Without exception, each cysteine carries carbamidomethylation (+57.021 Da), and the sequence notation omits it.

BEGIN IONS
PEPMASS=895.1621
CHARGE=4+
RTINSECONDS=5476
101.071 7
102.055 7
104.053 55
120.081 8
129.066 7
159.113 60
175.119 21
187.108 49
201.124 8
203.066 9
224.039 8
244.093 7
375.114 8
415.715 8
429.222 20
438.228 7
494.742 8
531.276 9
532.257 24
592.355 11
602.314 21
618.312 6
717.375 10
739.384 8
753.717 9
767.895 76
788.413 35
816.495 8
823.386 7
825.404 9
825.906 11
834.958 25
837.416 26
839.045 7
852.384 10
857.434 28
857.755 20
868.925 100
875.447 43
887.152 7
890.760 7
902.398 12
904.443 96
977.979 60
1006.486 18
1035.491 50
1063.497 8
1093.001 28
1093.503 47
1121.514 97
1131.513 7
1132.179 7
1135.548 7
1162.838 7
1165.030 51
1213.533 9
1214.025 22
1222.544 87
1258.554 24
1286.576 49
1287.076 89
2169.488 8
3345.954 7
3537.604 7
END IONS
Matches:
* SVSKESVASMGADSGDDFASDGSSSREDLSSQLLR 99%
Formula: C143H233N43O62S
Mass error: +2.0 ppm
Bonds covered: 21 of 34
Peak assignments:
- imm Q, 101.071
- imm E, 102.055
- imm M, 104.053
- imm F, 120.081
- int(GA), 129.066
- a2, 159.113
- y1, 175.119
- b2, 187.108
- int(LS), 201.124
- int(DS), 203.066
- int(GAD), 244.093
- int(DSGD), 375.114
- b9-H2O 2+, 429.222
- b9 2+, 438.228
- b10-H2O 2+, 494.742
- b5, 531.276
- b11 2+, 532.257
- b6, 618.312
- b7, 717.375
- y13 2+, 739.384
- y14 2+, 767.895
- b8, 788.413
- y7, 816.495
- y15 2+, 825.404
- y15 2+ isotope, 825.906
- y24 3+, 839.045
- b9-H2O, 857.434
- y16 2+, 868.925
- b9, 875.447
- y17 2+, 904.443
- y18 2+, 977.979
- b10, 1006.486
- y19 2+, 1035.491
- y20 2+, 1093.001
- y20 2+ isotope, 1093.503
- y21 2+, 1121.514
- y22 2+, 1165.030
- y23-H2O 2+, 1213.533
- y23-NH3 2+, 1214.025
- y23 2+, 1222.544
- y25 2+, 1286.576
- y25 2+ isotope, 1287.076

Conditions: Sample: Homo sapiens. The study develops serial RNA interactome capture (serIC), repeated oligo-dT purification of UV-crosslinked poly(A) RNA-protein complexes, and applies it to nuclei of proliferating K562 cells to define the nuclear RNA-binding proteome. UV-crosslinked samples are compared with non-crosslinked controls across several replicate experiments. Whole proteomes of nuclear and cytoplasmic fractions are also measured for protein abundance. Experimental condition: strain: K562; material: cytoplasmic fraction; extract: total protein; method: nanoLC-MS/MS Q Exactive Plus, data-dependent. Protease: trypsin. Peptides were fragmented with HCD.